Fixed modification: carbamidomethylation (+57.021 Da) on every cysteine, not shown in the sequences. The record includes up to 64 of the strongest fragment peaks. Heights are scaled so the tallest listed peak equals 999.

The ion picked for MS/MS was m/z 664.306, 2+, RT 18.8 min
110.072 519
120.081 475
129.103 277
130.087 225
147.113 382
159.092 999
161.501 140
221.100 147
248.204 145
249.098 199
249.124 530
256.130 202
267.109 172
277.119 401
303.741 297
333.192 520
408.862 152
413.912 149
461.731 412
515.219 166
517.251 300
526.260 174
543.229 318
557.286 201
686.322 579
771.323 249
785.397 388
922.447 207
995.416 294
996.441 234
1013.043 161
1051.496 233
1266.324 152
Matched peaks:
* 110.07 = Imm-H
* 120.08 = Imm-F
* 129.10 = y1-H2O+
* 130.09 = y1-NH3+
* 147.11 = y1+
* 159.09 = Imm-W
* 249.10 = int. EH-H2O
* 249.12 = a2+
* 267.11 = int. EH
* 277.12 = b2+
* 333.19 = y2+
* 461.73 = y7++
* 517.25 = y8-H2O++
* 526.26 = y8++
* 543.23 = b4+
* 557.29 = y4+
* 686.32 = y5+
* 771.32 = b6+
* 785.40 = y6+
* 922.45 = y7+
* 995.42 = b8+
* 1051.50 = y8+
Top hit: FEEHVESHWK
P(correct): 99%
Chemical formula: C61H82N16O18
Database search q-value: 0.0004
From protein: Tax1-binding protein 1 (TAX1BP1, Q86VP1)
Position in protein: 746-755
Species: Homo sapiens
Measured neutral mass: 1326.597 Da

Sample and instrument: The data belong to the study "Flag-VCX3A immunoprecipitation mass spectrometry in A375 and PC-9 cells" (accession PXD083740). Origin (species): Homo sapiens. The proteins had been digested by trypsin. Setup: Q Exactive HF, HCD.